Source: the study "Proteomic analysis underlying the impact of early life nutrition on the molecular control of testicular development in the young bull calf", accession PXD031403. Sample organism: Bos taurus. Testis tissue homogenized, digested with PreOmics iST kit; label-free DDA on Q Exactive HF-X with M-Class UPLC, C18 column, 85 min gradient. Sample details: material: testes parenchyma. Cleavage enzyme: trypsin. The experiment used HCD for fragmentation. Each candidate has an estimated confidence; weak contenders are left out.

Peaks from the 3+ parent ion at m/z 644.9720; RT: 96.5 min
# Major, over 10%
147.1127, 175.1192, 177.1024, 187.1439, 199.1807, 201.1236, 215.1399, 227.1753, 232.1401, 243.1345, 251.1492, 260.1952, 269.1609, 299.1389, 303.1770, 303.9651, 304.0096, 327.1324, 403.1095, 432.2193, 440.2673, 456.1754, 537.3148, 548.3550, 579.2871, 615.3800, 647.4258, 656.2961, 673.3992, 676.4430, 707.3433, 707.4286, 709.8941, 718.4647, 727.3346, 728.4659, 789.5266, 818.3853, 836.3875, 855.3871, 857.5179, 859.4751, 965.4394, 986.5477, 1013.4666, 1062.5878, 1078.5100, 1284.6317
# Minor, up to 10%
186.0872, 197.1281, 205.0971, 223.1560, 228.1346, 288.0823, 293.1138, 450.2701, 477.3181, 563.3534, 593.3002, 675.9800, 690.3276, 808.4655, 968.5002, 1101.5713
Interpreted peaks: 175.1192 y1 +R; 232.1401 y2 +G; 303.1770 y3 +A; 432.2193 y4 +E; 579.2871 y5 +F; 707.3433 y6 +Q; 836.3875 y7 +E; 965.4394 y8 +E; 1078.5100 y9 +L; 327.1324 b2 +YY; 456.1754 b3 +E; 656.2961 b5 +SL; 727.3346 b6 +A; 855.3871 b7 +Q; 690.3276 y6-NH3; 818.3853 y7-H2O; 299.1389 a2
Shortlist:
1. YYESLAQLEEQFEAGR, 0.99
Chemical formula: C86H125N21O30 | Precursor mass error: +2.1 ppm | Backbone bonds with an ion: 13 of 15 | Source protein: Amine oxidase [copper-containing] 3 (AOC3, Q9TTK6) | Residues: 270-285 | Stretches of unproven order: S4-L5
Likely also present: HILLAVANDEELNQLLK [z=3] - 147.1127 y1; 251.1492 b2; 260.1952 y2; 477.3181 b4; 548.3550 b5; 615.3800 y5; 647.4258 b6; 718.4647 b7; 728.4659 y6; 986.5477 y8; 1101.5713 y9